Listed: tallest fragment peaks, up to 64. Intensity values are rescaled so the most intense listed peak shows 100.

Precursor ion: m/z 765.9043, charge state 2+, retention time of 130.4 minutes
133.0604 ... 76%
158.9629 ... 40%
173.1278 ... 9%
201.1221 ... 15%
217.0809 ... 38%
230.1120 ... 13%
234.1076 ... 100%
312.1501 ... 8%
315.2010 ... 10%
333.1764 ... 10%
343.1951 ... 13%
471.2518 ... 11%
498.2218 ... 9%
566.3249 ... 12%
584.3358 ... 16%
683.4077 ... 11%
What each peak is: 133.0604 = y1 +N, 234.1076 = y2 +T, 333.1764 = y3 +V, 230.1120 = b3 +TAG, 343.1951 = b4 +I, 471.2518 = b5 +Q, 584.3358 = b6 +I, 683.4077 = b7 +V, 217.0809 = y2-NH3, 566.3249 = b6-H2O, 315.2010 = a4, 173.1278 = internal TV-CO, 201.1221 = internal TV
Assignment: TAGIQIVADDLTVTN
Estimated probability: 99%
Competing matches: nothing close
PTMs: none; Precursor mass error: +0.2 ppm; Intensity explained: 85%; Order taken from the database: T1-G3, A8-T12

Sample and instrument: Species of origin: Saccharomyces cerevisiae. Experimental condition: material: whole cell lysate, affinity pulldown eluate; medium: YPD; time: mid-exponential phase. The proteins underwent trypsin digestion. Mass spectrometer: Q Exactive.